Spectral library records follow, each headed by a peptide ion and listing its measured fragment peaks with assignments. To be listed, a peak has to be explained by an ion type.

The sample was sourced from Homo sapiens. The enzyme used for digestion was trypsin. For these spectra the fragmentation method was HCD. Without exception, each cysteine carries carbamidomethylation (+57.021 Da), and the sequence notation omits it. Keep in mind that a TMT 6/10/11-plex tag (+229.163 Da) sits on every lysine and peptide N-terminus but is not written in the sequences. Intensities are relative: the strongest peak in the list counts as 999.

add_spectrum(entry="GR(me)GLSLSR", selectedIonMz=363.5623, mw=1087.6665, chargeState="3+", peak_list=[(112.087, 223, "imm R-NH3"), (158.092, 356, "y1-NH3"), (173.128, 105, "internal LS-CO"), (175.118, 628, "y1"), (201.123, 88, "internal LS"), (220.644, 67, "b2-NH3²⁺"), (229.157, 121, "b2²⁺"), (230.170, 104, "intact tag"), (245.124, 242, "y2-NH3"), (257.668, 95, "b3²⁺"), (262.150, 258, "y2"), (287.190, 106, "b1"), (348.720, 83, "b5-H2O²⁺"), (357.558, 333, "p-H2O³⁺"), (357.725, 538, "b5²⁺"), (375.233, 256, "y3"), (393.233, 110, "y7-NH3²⁺"), (414.268, 338, "b6²⁺"), (444.256, 70, "y4-H2O"), (448.778, 174, "b7-H2O²⁺"), (457.783, 180, "b7²⁺"), (462.266, 999, "y4"), (575.348, 202, "y5"), (632.370, 329, "y6"), (714.441, 80, "b5")])
Posterior probability: 0.90